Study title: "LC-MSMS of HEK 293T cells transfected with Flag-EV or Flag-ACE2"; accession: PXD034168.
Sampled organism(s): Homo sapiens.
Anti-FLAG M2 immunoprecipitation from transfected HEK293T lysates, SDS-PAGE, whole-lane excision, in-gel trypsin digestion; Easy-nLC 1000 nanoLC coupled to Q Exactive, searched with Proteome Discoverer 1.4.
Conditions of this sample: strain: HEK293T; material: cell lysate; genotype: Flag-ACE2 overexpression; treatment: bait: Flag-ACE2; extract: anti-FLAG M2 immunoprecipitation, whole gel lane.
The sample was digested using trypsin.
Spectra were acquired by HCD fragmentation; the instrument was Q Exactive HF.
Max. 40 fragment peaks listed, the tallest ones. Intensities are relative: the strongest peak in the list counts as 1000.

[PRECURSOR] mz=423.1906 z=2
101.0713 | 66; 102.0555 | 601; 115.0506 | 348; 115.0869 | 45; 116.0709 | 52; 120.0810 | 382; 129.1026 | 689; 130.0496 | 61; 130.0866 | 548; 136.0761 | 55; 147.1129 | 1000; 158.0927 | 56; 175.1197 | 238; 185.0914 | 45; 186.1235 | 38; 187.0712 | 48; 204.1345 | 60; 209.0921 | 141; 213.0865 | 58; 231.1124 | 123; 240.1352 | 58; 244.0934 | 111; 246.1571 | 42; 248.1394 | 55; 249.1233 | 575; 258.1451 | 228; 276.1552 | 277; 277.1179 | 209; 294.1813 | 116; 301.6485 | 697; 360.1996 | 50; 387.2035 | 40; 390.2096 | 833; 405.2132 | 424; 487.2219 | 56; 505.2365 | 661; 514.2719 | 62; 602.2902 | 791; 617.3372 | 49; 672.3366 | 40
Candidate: GGEPDGSAR 99%
PTMs: none
Elemental formula: C32H52N12O15
Calculated monoisotopic mass: 844.3675 Da
Precursor error: -1.0 ppm
Matched intensity: 44%
Bond coverage: 6 of 8
Taxon: Homo sapiens
Neutral mass: 844.367 Da
Fragment annotation:
101.0713 | 66 = ?; 102.0555 | 601 = imm. E; 115.0506 | 348 = b2; 115.0869 | 45 = ?; 116.0709 | 52 = ?; 120.0810 | 382 = ?; 129.1026 | 689 = ?; 130.0496 | 61 = ?; 130.0866 | 548 = ?; 136.0761 | 55 = ?; 147.1129 | 1000 = ?; 158.0927 | 56 = y1-NH3; 175.1197 | 238 = y1; 185.0914 | 45 = ?; 186.1235 | 38 = ?; 187.0712 | 48 = ?; 204.1345 | 60 = ?; 209.0921 | 141 = ?; 213.0865 | 58 = ?; 231.1124 | 123 = ?; 240.1352 | 58 = ?; 244.0934 | 111 = b3; 246.1571 | 42 = y2; 248.1394 | 55 = ?; 249.1233 | 575 = ?; 258.1451 | 228 = ?; 276.1552 | 277 = ?; 277.1179 | 209 = ?; 294.1813 | 116 = ?; 301.6485 | 697 = y6++; 360.1996 | 50 = ?; 387.2035 | 40 = ?; 390.2096 | 833 = y4; 405.2132 | 424 = ?; 487.2219 | 56 = y5-H2O; 505.2365 | 661 = y5; 514.2719 | 62 = ?; 602.2902 | 791 = y6; 617.3372 | 49 = ?; 672.3366 | 40 = ?